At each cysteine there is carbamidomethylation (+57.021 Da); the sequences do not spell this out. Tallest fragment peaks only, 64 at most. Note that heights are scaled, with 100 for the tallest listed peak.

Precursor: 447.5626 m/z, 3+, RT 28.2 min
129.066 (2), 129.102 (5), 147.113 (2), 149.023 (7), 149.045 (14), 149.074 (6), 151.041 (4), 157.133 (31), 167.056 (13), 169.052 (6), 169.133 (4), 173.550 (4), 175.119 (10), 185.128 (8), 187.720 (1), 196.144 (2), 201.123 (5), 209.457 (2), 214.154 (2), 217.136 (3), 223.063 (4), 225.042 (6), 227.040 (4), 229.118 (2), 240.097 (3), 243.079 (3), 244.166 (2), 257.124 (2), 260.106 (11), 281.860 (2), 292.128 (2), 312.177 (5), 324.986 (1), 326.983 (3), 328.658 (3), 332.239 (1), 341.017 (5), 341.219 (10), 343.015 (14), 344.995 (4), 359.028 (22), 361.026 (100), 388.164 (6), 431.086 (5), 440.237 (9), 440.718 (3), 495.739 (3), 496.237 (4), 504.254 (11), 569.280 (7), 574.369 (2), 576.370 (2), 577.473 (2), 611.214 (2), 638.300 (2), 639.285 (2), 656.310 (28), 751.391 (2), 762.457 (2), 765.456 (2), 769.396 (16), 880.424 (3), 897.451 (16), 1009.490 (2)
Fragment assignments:
- y1 +R, 175.119
- y2 +H, 312.177
- y3 +Q, 440.237
- y4 +E, 569.280
- y5 +S, 656.310
- y5(2+), 328.658
- y6 +I, 769.396
- y7 +Q, 897.451
- b2 +AL, 185.128
- y5-18, 638.300
- y5-17, 639.285
- y6-18, 751.391
- y7-17, 880.424
- y7-17(2+), 440.718
- y8-18(2+), 504.254
- a2, 157.133
- internal MQQ, 388.164
Plausible peptides: {"ALMQQISEQHR": "99%"}
Formula: C55H93N19O18S | Mass error: -0.5 ppm | Intensity explained: 35% | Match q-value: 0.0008 | Observed mass: 1339.666 Da | Residues whose order the peaks leave open: A1-L2, M3-Q4

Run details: Enzyme: trypsin. Run on Orbitrap Fusion.